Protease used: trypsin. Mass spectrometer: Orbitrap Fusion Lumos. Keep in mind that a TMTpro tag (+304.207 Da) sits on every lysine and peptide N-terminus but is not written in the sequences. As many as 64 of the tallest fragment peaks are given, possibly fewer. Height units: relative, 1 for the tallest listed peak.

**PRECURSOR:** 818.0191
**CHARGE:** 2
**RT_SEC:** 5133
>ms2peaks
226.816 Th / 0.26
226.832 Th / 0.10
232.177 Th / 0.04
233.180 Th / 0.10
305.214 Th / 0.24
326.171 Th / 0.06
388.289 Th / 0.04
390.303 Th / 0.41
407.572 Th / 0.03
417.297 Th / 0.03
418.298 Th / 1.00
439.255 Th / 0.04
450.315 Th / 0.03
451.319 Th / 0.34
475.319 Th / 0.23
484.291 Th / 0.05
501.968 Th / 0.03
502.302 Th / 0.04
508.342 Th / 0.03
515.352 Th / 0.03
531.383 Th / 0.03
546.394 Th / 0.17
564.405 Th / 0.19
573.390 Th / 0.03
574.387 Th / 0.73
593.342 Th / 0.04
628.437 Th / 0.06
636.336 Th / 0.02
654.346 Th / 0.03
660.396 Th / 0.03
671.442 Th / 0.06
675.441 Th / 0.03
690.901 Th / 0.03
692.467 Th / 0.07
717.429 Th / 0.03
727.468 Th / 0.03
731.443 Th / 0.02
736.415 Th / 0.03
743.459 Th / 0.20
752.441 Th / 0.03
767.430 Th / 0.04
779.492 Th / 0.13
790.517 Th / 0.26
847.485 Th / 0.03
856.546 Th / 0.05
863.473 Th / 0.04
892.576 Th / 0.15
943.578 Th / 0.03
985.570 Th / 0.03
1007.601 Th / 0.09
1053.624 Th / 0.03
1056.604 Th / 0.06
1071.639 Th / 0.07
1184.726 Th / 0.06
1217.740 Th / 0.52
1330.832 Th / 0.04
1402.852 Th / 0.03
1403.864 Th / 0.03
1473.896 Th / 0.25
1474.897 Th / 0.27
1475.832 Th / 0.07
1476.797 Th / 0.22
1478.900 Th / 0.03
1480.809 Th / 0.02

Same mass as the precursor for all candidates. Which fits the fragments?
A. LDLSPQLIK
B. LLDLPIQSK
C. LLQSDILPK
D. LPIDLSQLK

Selected: D, LPIDLSQLK. For the b and y ions, the match counts are 6 for A, 7 for B, 5 for C and 15 for D.

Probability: 99%
What each peak is: [(305.214, "whole tag"), (326.171, "PID internal"), (390.303, "a(1)"), (418.298, "b(1)"), (439.255, "PIDL internal"), (451.319, "y(1)"), (515.352, "b(2)"), (546.394, "y(2)-H2O"), (564.405, "y(2)"), (628.437, "b(3)"), (654.346, "PIDLSQ internal"), (675.441, "y(3)-NH3"), (692.467, "y(3)"), (743.459, "b(4)"), (779.492, "y(4)"), (856.546, "b(5)"), (892.576, "y(5)"), (943.578, "b(6)"), (1007.601, "y(6)"), (1053.624, "b(7)-H2O"), (1071.639, "b(7)"), (1184.726, "b(8)"), (1217.740, "y(8)")]